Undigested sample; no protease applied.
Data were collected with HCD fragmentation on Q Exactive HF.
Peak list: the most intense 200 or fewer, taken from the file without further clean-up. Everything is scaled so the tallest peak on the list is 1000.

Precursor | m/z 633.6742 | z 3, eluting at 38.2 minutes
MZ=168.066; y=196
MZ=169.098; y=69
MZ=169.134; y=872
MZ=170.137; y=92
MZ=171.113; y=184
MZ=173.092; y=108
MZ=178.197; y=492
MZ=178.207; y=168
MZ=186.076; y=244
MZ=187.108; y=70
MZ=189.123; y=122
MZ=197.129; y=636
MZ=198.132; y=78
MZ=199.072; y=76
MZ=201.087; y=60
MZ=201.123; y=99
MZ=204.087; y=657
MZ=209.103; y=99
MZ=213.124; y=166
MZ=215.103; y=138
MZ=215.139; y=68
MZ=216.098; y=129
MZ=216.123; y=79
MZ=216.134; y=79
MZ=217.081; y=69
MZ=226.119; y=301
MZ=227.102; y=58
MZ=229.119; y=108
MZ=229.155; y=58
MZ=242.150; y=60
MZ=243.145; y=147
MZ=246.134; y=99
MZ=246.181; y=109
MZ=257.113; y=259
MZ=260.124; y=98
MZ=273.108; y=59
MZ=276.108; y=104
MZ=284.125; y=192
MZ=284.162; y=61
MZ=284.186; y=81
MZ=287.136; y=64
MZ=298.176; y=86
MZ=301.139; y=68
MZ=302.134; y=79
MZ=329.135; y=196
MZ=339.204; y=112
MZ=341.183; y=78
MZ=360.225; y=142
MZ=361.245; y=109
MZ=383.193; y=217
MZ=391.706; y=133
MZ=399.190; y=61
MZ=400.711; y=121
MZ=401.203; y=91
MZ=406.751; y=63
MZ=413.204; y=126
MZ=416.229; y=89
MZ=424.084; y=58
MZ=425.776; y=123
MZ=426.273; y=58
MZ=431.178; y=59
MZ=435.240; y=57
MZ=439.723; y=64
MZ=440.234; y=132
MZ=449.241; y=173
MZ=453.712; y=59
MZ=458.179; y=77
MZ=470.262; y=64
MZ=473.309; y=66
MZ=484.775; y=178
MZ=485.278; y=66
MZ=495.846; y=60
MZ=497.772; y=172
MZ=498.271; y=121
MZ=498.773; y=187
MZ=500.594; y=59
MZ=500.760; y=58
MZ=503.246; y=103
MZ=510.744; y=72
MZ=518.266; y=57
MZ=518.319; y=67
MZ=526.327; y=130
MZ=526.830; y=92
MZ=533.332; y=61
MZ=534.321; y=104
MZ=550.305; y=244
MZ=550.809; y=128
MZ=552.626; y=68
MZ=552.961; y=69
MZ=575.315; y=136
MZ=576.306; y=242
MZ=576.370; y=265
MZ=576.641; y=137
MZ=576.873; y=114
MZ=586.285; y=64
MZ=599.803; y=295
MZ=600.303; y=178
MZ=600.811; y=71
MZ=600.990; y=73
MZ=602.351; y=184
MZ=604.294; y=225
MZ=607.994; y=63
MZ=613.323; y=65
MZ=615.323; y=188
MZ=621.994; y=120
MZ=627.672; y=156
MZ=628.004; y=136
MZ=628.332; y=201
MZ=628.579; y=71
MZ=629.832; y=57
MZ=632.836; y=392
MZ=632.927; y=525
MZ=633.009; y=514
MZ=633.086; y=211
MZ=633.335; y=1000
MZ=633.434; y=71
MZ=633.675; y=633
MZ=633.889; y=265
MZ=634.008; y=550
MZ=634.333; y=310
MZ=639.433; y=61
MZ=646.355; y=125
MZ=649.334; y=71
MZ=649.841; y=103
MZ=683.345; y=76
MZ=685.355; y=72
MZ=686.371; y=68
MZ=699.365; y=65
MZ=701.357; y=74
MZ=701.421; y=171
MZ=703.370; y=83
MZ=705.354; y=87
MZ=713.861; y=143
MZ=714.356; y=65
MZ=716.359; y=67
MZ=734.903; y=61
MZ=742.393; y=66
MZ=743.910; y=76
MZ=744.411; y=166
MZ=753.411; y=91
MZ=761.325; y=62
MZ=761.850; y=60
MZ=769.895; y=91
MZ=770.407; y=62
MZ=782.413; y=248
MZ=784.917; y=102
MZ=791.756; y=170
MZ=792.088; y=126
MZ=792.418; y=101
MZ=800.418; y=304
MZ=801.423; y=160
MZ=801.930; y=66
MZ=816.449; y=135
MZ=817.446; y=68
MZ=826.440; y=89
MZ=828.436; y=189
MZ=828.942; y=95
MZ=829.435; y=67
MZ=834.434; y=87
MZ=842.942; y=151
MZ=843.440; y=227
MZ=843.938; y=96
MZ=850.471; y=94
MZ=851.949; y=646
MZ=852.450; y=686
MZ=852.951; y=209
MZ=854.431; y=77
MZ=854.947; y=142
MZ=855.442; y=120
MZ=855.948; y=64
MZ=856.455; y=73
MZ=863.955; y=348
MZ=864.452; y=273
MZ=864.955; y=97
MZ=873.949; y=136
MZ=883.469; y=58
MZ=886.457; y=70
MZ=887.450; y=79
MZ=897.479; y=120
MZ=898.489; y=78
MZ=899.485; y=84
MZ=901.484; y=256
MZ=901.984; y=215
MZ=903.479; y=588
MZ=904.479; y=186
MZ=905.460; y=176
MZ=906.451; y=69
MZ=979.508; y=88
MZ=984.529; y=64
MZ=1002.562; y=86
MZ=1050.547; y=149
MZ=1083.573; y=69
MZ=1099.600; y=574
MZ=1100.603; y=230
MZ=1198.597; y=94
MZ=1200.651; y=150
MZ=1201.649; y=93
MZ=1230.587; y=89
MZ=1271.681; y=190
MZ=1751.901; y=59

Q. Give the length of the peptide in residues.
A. Peptide length = 18 residues.

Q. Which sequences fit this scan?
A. PVTDSKATPVSDVELNKV (99%)

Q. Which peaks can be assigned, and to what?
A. a2 = 169.134, y16^2 iso1 = 852.450, y16^2 = 851.949, b2 = 197.129, prec^3 = 633.675, y8 = 903.479, y10 = 1099.600, prec^3 iso1 = 634.008, b8 = 800.418, b12^2 = 599.803, y17^2 = 901.484, b8-H2O = 782.413, y10^2 = 550.305, y10 iso1 = 1100.603, y16-NH3^2 = 843.440, y17^2 iso1 = 901.984, y16^2 iso2 = 852.951, b6 = 628.332, VSD-H2O internal = 284.125, y12 = 1271.681, b10^2 = 498.773, y8 iso1 = 904.479, y5 = 602.351, b12^2 iso1 = 600.303, b9^2 = 449.241, y6 = 701.421, b8 iso1 = 801.423, prec-H2O^3 = 627.672, y16-H2O^2 = 842.942, y11 = 1200.651, NK internal = 243.145, b14^2 = 713.861, y3 = 360.225, DV internal = 215.103, prec-H2O^3 iso1 = 628.004, y7 = 816.449, b8-H2O^2 = 391.706, b9-H2O^2 = 440.234, y10^2 iso1 = 550.809, b4 = 413.204, b8^2 = 400.711, b9 = 897.479, y2 = 246.181, AT internal = 173.092, VE internal = 229.119, b13^2 iso1 = 649.841, VT internal = 201.123, y16-NH3^2 iso1 = 843.938, b12 = 1198.597, y11 iso1 = 1201.649, a2 iso1 = 170.137, VSDV internal = 401.203, b10-NH3 = 979.508, b3 = 298.176, b9 iso2 = 899.485, SK internal = 216.134, VSD internal = 302.134, b2 iso1 = 198.132, b7-H2O^2 = 341.183, b9 iso1 = 898.489, y14^2 = 743.910, TD-H2O internal = 199.072, b13^2 = 649.334, VS internal = 187.108, y8-NH3 = 886.457, TD internal = 217.081, VS-H2O internal = 169.098, b11 = 1083.573, y7 iso1 = 817.446, y4 = 473.309, b14^2 iso1 = 714.356, b7 = 699.365, y9-H2O = 984.529, b15^2 = 770.407, y14-H2O^2 = 734.903, PVS internal = 284.162, PVSD internal = 399.190, SDVE internal = 431.178, y2-NH3 = 229.155

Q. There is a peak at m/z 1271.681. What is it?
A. The peak at m/z 1271.681 is assigned to y12, which represents the last 12 residues (ATPVSDVELNKV), charge 1+.

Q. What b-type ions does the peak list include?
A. b2, b3, b4, b6, b7, b8, b9, b10, b11, b12, b13, b14 and b15.